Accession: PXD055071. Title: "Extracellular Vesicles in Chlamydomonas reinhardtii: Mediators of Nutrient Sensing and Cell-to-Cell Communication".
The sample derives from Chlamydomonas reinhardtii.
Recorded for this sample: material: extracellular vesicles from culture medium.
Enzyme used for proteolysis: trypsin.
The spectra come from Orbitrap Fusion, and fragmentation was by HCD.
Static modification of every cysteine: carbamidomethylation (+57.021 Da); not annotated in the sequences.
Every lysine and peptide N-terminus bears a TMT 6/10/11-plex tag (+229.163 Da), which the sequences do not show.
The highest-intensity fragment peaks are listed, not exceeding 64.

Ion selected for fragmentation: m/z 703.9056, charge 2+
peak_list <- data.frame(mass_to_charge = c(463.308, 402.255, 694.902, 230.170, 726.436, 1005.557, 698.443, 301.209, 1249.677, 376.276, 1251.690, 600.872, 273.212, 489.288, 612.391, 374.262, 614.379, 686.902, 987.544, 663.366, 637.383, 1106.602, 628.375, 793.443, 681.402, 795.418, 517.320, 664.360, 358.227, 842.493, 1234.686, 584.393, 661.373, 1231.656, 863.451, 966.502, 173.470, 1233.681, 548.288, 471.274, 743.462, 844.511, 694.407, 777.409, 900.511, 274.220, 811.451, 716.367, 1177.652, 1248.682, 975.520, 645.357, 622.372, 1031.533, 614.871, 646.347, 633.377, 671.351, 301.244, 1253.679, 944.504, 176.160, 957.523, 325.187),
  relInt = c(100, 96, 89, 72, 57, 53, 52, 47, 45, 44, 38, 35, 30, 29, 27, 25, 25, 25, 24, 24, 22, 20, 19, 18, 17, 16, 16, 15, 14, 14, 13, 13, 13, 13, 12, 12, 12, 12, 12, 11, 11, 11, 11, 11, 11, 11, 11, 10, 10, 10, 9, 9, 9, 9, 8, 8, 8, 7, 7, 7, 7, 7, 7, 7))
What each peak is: y1 +K 376.276, y2 +S 463.308, y4 +NW(+31.99) 795.418, y6 +PL 1005.557, y7 +T 1106.602, b1 +A 301.209, b2 +T 402.255, b4 +PL 612.391, b5 +N 726.436, b6 +W(+31.99) 944.504, b7 +S 1031.533, y3-H2O 663.366, y4-H2O 777.409, y6-H2O 987.544, a1 273.212, a2 374.262, a4 584.393, a5 698.443, precursor-H2O++ 694.902, internal PLN 325.187, whole tag 230.170
Sequences that fit:
1. ATPLNW(+31.99)SK (confidence 90%)
Molecular formula: C58[13C]8H105N13[15N]2O18; Theoretical neutral mass: 1405.7971 Da; Error: -0.3 ppm; Explained intensity: 57%; Bond coverage: 6 of 7; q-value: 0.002; Neutral mass: 1405.797 Da